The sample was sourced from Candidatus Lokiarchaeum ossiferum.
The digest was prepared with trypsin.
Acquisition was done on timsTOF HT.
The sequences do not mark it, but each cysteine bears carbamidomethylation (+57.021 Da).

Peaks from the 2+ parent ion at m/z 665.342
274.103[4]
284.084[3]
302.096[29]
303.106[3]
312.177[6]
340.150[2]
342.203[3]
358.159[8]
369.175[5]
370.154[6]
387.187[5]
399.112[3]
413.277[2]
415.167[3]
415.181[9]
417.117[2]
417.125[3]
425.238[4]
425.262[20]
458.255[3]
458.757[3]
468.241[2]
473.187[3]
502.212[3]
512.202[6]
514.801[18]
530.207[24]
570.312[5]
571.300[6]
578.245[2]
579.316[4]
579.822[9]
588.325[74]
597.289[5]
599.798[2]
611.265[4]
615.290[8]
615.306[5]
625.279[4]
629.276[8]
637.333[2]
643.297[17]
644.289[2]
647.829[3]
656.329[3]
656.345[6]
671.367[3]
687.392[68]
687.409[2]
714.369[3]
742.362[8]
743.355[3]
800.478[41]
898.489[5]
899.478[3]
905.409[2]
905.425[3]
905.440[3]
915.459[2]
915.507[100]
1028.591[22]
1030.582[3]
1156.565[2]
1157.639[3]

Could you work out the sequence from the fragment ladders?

Charge 2+ and m/z 665.342 put the neutral mass of the precursor at 1328.669 Da.

y ladder (C-terminus first), start = water + proton (19.018):
y2 312.177: +293.159 = possibly H + R (order not shown)
y3 425.262: +113.085 = L/I
y4 588.325: +163.063 = Y
y5 687.392: +99.067 = V
y6 800.478: +113.086 = L/I
y7 915.507: +115.029 = D
y8 1028.591: +113.084 = L/I
y9 1157.639: +129.048 = E
Mass difference, last y ion to MH+: 172.04 = possibly D + G (order not shown)

b ladder, starting at 1.007 for a proton, read from the N-terminus:
b? 302.096: +301.089 = possibly D + W (order not shown)
b? 415.181: +113.085 = L/I
b? 530.207: +115.026 = D
b? 643.297: +113.090 = L/I
b? 742.362: +99.065 = V
b? 905.425: +163.063 = Y
Taking water and the last b ion from MH+ leaves 406.24 = an open gap

So far the sequence reads (172.04 Da)ELDLVYL(293.159 Da), with masses in place of the unread parts. L stands for leucine or isoleucine, which have the same mass.

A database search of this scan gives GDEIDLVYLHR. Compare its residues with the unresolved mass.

The gap of 172.04 is GD, calculated 172.048.
The gap of 293.159 is HR, calculated 293.160.
Total: 1328.672 Da calculated, 1328.669 Da from the precursor.

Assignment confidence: 0.99
Fragment ions: {"915.507": "y7", "588.325": "y4", "687.392": "y5", "800.478": "y6", "302.096": "b3", "530.207": "b5", "1028.591": "y8", "425.262": "y3", "514.801": "y8^2", "643.297": "b6", "415.181": "b4", "742.362": "b7", "358.159": "internal DEI", "656.345": "precursor-H2O^2", "571.300": "y4-NH3", "512.202": "b5-H2O", "312.177": "y2", "387.187": "a4", "570.312": "y9-H2O^2", "898.489": "y7-NH3", "625.279": "b6-H2O", "274.103": "a3", "579.316": "y9^2", "342.203": "internal IDL", "1157.639": "y9", "905.425": "b8", "458.757": "y7^2 13C", "473.187": "internal DEID", "458.255": "y7^2", "502.212": "a5", "284.084": "b3-H2O", "714.369": "a7", "340.150": "internal DEI-H2O"}